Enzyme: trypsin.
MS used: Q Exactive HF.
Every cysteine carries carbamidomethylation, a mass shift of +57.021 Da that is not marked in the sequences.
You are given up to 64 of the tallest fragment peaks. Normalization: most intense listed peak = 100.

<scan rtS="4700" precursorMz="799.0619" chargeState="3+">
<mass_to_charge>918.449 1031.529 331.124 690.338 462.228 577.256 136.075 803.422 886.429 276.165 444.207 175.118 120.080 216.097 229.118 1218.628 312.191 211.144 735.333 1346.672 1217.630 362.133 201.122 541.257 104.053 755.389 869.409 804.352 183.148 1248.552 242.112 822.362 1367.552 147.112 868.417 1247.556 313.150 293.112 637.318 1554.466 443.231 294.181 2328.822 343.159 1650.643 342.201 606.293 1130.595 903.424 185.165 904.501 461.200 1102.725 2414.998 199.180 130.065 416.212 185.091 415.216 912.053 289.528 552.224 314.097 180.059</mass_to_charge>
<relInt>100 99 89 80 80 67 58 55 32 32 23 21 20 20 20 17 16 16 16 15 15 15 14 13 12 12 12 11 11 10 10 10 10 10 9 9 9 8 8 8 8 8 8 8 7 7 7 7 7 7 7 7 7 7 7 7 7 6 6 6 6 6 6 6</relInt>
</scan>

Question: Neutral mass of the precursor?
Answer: 2394.164 Da, from (m/z − 1.00728) × 3.

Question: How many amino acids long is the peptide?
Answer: The peptide is 21 residues long.

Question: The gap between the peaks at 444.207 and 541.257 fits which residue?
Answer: The gap equals 97.050 and corresponds to proline (P), which has a residue mass of 97.053.

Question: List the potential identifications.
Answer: TNDLPITMYESVIDLIDGETR
Reliability: firm, 99%

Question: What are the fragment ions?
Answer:
m/z 918.45: y8
m/z 1031.53: y9
m/z 331.12: b3
m/z 690.34: y6
m/z 462.23: y4
m/z 577.26: y5
m/z 136.08: imm. Y
m/z 803.42: y7
m/z 886.43: b8
m/z 276.17: y2
m/z 444.21: b4
m/z 175.12: y1
m/z 216.10: b2
m/z 229.12: internal-DL
m/z 1218.63: y11 M+1
m/z 312.19: internal-PIT
m/z 211.14: internal-LP
m/z 735.33: internal-PITMYE
m/z 1346.67: y12
m/z 1217.63: y11
m/z 201.12: internal-DL-CO
m/z 541.26: b5
m/z 104.05: imm. M
m/z 755.39: b7
m/z 869.41: b8-NH3
m/z 183.15: internal-LP-CO
m/z 1248.55: b11-H2O M+1
m/z 868.42: b8-H2O
m/z 1247.56: b11-H2O
m/z 293.11: internal-YE
m/z 637.32: b6-NH3
m/z 443.23: internal-PITM
m/z 294.18: internal-PIT-H2O
m/z 343.16: internal-NDL
m/z 342.20: internal-IDL
m/z 606.29: internal-PITMY
m/z 1130.60: y10
m/z 416.21: a4
m/z 415.22: internal-SVID
m/z 314.10: b3-NH3